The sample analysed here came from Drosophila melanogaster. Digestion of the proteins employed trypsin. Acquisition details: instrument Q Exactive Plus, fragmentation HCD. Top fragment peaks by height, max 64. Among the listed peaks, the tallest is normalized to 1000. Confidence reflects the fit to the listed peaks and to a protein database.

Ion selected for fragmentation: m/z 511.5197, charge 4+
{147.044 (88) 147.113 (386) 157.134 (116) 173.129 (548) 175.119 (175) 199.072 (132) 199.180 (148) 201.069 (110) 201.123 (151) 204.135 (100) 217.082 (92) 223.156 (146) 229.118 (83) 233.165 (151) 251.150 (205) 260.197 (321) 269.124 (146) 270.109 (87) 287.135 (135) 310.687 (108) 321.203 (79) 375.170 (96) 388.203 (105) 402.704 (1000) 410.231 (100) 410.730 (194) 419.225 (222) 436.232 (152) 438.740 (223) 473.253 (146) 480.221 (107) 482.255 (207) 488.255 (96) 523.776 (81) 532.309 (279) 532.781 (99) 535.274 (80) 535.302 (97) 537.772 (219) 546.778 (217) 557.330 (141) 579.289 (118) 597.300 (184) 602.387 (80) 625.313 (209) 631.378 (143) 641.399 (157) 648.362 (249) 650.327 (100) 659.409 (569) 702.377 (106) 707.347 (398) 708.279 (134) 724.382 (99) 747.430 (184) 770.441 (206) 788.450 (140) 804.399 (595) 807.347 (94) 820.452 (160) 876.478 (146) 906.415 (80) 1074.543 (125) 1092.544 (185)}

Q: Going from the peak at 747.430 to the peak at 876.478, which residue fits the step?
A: A gap of 129.048 fits glutamate (E), residue mass 129.043.

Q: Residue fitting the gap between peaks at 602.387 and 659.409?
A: With a residue mass of 57.021, glycine (G) matches the gap of 57.022.

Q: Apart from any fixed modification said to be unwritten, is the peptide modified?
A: No, none to report.

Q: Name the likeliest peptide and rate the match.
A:
1. LFHHIVESEYEGTQILK | very high

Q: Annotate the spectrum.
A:
- y1, 147.113
- a2, 233.165
- y2, 260.197
- internal GTQ-H2O, 269.124
- internal GTQ, 287.135
- y6-H2O 2+, 321.203
- b7 2+, 438.740
- b8-H2O 2+, 473.253
- b8 2+, 482.255
- b4, 535.274
- b9-H2O 2+, 537.772
- b9 2+, 546.778
- y5, 602.387
- y6-H2O, 641.399
- b5, 648.362
- y6, 659.409
- b6, 747.430
- y7-H2O, 770.441
- y7, 788.450
- b7, 876.478
- b9-H2O, 1074.543
- b9, 1092.544

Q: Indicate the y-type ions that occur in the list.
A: y1, y2, y5, y6 and y7.

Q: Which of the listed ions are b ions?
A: b4, b5, b6, b7, b8 and b9.

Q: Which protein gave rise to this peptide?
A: Structural maintenance of chromosomes protein (SMC3, Q24098), residues 590 to 606 (other genes whose proteins hold it: 2).

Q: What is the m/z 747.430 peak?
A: m/z 747.430 is b6: the first 6 residues (LFHHIV), charge 1+.